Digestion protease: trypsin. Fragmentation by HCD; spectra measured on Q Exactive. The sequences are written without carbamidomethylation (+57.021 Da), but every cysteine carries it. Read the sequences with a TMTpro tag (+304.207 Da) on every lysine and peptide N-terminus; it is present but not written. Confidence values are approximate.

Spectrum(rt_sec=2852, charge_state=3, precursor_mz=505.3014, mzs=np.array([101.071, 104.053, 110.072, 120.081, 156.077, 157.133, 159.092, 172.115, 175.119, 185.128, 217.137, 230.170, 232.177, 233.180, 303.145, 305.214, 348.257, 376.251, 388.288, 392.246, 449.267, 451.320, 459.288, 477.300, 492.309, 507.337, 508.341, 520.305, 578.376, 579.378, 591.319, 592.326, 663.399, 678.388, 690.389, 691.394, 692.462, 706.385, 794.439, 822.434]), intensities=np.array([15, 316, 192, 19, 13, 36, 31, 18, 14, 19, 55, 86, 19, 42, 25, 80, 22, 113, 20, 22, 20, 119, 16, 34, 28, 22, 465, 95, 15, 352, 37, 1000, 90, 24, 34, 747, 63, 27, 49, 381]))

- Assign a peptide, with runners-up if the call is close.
  - ATDVMIAGK: confident

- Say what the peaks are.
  {"592.326": "b3", "691.394": "b4", "508.341": "y2", "822.434": "b5", "579.378": "y3", "104.053": "M immonium", "451.320": "y1", "376.251": "b1", "663.399": "a4", "305.214": "intact tag", "692.462": "y4", "794.439": "a5", "157.133": "int(IA-28)", "477.300": "b2", "348.257": "a1", "185.128": "int(IA)", "459.288": "b2-18"}